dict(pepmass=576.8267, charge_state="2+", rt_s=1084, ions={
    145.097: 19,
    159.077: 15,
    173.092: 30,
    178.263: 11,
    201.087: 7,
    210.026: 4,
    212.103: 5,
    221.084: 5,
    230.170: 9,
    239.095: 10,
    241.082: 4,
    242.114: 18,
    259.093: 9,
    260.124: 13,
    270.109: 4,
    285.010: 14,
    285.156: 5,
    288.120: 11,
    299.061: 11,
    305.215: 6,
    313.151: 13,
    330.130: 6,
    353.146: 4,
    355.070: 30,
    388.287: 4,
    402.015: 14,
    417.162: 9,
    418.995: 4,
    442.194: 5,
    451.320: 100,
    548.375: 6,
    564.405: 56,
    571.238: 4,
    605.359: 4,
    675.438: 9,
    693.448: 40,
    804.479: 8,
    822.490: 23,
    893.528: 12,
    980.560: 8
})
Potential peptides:
* TASAEEIK(tmtpro), almost certain
Modifications: a TMTpro tag on K8 | Elemental formula: C43[13C]7H86N10[15N]2O18 | Calculated mass: 1151.6359 Da | Mass error: +2.6 ppm | Cleavages seen: 6 of 7 | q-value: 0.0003 | Species: Mus musculus | Observed mass: 1151.639 Da | Order taken from the database: T1-A2
Peak labels:
| m/z | ion |
|---|---|
| 145.10 | a2 |
| 159.08 | int AS |
| 173.09 | b2 |
| 201.09 | int AE |
| 241.08 | int EE-H2O |
| 242.11 | b3-H2O |
| 259.09 | int EE |
| 260.12 | b3 |
| 270.11 | int SAE-H2O |
| 288.12 | int SAE |
| 305.22 | tag ion |
| 313.15 | b4-H2O |
| 330.13 | int AEE |
| 417.16 | int SAEE |
| 442.19 | b5-H2O |
| 451.32 | y1 |
| 564.41 | y2 |
| 571.24 | b6-H2O |
| 675.44 | y3-H2O |
| 693.45 | y3 |
| 804.48 | y4-H2O |
| 822.49 | y4 |
| 893.53 | y5 |
| 980.56 | y6 |

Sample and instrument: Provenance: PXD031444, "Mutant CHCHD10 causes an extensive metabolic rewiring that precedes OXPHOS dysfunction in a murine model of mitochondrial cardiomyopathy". The biological material was derived from Mus musculus. Cleaved with trypsin. Precursors were fragmented using HCD; instrument: Orbitrap Fusion Lumos.